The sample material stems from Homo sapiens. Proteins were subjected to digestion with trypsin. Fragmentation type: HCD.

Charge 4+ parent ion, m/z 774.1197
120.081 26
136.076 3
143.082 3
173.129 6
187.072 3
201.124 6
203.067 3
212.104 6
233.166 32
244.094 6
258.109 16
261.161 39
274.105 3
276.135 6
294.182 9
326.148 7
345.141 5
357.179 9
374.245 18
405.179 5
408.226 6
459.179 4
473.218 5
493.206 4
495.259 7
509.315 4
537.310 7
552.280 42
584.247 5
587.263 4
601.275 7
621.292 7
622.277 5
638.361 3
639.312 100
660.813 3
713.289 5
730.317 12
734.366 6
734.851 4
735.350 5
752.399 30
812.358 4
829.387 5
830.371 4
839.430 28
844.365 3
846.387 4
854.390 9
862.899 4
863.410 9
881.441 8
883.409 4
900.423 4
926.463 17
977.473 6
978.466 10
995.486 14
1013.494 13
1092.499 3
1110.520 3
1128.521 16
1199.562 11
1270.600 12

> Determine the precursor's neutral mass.
Neutral mass: 3092.450 Da; formula: (m/z − 1.00728) × 4.

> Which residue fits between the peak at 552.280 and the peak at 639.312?
Gap: 87.032 | Match: serine (S) | Residue mass: 87.032

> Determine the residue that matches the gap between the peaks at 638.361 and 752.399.
The spacing comes out at 114.038. That corresponds to asparagine (N), residue mass 114.043.

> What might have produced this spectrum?
1. FLLYTNENPNNFQEVAADSSSISGSNFK - 99%

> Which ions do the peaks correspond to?
y6	639.31
y5	552.28
b2	261.16
a2	233.17
b6	752.40
y8	839.43
F immonium	120.08
b3	374.25
y9	926.46
internal QE	258.11
y11	1128.52
b8	995.49
y10	1013.49
internal PNNFQE	730.32
y13	1270.60
y12	1199.56
b8-NH3	978.47
internal QEV	357.18
y2	294.18
b7	881.44
y4	495.26
internal NPN	326.15
b4	537.31
internal PNNFQ	601.28
internal SI	201.12
b8-H2O	977.47
y3	408.23
internal FQ	276.14
internal NP	212.10
internal SI-CO	173.13
internal NE	244.09
internal TNE	345.14
internal FQE	405.18
internal PNNF	473.22
a4	509.32
internal AA	143.08
b5	638.36
Y immonium	136.08
internal AD	187.07
internal DS	203.07
internal ADS	274.11
y11-H2O	1110.52